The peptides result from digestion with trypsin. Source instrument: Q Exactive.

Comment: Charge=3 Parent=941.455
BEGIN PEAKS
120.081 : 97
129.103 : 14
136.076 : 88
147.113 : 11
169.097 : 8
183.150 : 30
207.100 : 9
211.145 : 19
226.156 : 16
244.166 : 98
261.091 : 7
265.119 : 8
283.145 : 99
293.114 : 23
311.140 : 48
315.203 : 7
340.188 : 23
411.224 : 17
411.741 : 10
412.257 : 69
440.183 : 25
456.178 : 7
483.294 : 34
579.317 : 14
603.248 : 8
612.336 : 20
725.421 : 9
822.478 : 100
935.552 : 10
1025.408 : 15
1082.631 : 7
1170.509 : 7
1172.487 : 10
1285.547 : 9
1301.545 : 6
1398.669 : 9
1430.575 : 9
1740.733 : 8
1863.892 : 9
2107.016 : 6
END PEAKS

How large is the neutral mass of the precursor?
2821.343 Da, calculated as (m/z − 1.00728) × 3.

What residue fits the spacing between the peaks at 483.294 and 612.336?
Here the gap is 129.042, a match for glutamate (E) with its residue mass of 129.043.

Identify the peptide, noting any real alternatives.
FYEYIYDRDSQMEFLPIEAPAPK
Est. probability: 99%
Runners-up: nothing close

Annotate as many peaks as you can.
y1+ 147.11 | y2+ 244.17 | y3+ 315.20 | y4+ 412.26 | y5+ 483.29 | y6+ 612.34 | y7+ 725.42 | y8+ 822.48 | y8++ 411.74 | y9+ 935.55 | y10+ 1082.63 | y18+ 2107.02 | b2+ 311.14 | b3+ 440.18 | b4+ 603.25 | b13+ 1740.73 | y1-H2O+ 129.10 | y2-H2O+ 226.16 | a2+ 283.15 | internal AP 169.10 | internal LP-CO 183.15 | internal LP 211.15 | internal ME 261.09 | internal YE-CO 265.12 | internal YE 293.11 | internal PIE 340.19 | internal PIEA 411.22 | internal YEY 456.18 | internal PIEAPA 579.32 | immonium F 120.08 | immonium Y 136.08

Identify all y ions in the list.
y1, y2, y3, y4, y5, y6, y7, y8, y9, y10 and y18.